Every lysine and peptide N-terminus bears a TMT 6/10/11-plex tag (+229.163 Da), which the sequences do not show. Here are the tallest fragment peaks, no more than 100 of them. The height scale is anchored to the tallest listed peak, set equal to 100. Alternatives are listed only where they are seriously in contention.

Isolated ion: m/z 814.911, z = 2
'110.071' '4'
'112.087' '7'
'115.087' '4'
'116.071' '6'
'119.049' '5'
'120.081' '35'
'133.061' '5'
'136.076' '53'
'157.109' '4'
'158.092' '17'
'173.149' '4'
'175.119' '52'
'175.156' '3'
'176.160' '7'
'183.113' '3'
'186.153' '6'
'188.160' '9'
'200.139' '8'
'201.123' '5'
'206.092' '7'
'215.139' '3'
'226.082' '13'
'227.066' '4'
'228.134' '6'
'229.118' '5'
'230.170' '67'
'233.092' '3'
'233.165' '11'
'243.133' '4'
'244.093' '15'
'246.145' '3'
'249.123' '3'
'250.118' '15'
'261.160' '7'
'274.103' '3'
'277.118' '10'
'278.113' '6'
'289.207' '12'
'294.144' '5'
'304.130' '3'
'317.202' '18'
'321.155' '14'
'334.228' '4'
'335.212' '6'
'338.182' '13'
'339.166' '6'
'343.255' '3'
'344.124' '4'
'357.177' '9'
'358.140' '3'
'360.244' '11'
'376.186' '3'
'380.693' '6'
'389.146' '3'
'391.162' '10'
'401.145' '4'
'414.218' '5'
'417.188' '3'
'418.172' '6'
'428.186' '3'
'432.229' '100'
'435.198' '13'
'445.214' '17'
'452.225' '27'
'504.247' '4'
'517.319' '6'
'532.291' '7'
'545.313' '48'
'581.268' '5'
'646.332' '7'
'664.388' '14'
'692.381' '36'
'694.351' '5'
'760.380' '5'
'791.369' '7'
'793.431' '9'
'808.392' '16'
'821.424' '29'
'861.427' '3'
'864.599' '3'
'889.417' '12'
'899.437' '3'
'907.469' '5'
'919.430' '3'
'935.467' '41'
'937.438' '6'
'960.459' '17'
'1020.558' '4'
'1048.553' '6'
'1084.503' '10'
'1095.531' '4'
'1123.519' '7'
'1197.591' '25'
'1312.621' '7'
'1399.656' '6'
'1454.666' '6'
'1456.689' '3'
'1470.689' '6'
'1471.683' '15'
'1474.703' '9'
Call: SDLFENLQ(deam)NYR
Match probability: 0.99
Chemical formula: C69[13C]4H110N17[15N]O24; Calculated mass: 1627.8045 Da; Matched intensity: 76%; Observed mass: 1627.807 Da; Residues whose order the peaks leave open: none
Peaks accounted for:
mz,ion
112.087,immonium R-NH3
120.081,immonium F
136.076,immonium Y
157.109,y1-H2O
158.092,y1-NH3
175.119,y1
200.139,int. NL-CO
201.123,int. DL-CO
215.139,int. LQ(deam)-CO
226.082,int. EN-H2O
228.134,int. NL
229.118,int. DL
230.170,intact tag
233.165,int. LF-CO
243.133,int. LQ(deam)
244.093,int. EN
249.123,int. FE-CO
250.118,int. NY-CO
261.160,int. LF
277.118,int. FE
278.113,int. NY
289.207,a1
317.202,b1
321.155,y2-NH3
338.182,y2
339.166,y5-NH3(2+)
357.177,int. ENL
376.186,int. DLF
391.162,int. FEN
414.218,b2-H2O
432.229,b2
435.198,y3-NH3
452.225,y3
504.247,int. LFEN
517.319,a3
545.313,b3
581.268,y4
664.388,a4
692.381,b4
694.351,y5
791.369,y6-NH3
793.431,a5
808.392,y6
821.424,b5
907.469,a6
919.430,y7-H2O
935.467,b6
937.438,y7
1020.558,a7
1048.553,b7
1084.503,y8
1197.591,y9
1312.621,y10

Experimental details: Material from Lathyrus oleraceus subsp. oleraceus was analysed. Sample conditions: material: seed protein isolate. Protease: trypsin. Measured on Q Exactive (HCD).